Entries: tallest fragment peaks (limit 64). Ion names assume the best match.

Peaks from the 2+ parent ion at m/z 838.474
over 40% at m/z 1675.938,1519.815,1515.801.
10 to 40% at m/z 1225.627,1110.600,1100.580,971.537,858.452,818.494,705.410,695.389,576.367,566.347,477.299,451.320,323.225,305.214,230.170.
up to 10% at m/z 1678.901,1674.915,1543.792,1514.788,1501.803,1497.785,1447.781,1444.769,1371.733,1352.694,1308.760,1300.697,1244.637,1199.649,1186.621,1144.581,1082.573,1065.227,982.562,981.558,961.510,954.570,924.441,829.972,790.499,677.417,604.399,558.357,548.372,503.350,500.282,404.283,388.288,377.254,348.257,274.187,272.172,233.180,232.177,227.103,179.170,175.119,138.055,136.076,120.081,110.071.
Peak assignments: y1 +K[+304.2071] = 451.320, y2 +D = 566.347, y3 +E = 695.389, y4 +Y = 858.452, y5 +L = 971.537, y6 +E = 1100.580, y7 +V = 1199.649, y8 +T = 1300.697, b2 +[+304.2071]-AT = 477.299, b3 +V = 576.367, b4 +E = 705.410, b5 +L = 818.494, b6 +Y = 981.558, b7 +E = 1110.600, b8 +D = 1225.627, y6-H2O = 1082.573, b3-H2O = 558.357, a1 = 348.257, a3 = 548.372, a4 = 677.417, a5 = 790.499, p = 1675.938, immonium Y = 136.076, cleaved tag = 305.214
Top candidate: [+304.2071]-ATVELYEDK[+304.2071], 0.99
Mods: a TMTpro tag on the N-terminus and a TMTpro tag on K9; Elemental formula: C63[13C]14H124N12[15N]4O24; Backbone bonds with an ion: 8 of 8; Order taken from the database: none

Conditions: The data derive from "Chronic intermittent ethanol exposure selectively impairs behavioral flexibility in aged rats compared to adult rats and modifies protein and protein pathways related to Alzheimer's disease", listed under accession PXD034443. The sample originates from Rattus norvegicus. Sample details: material: hippocampus; time: aged (70 weeks old at start); tmt mix: ethanol gavage and water gavage rats; fraction: 20. The enzyme used for digestion was trypsin. For these measurements the instrument was Q Exactive HF.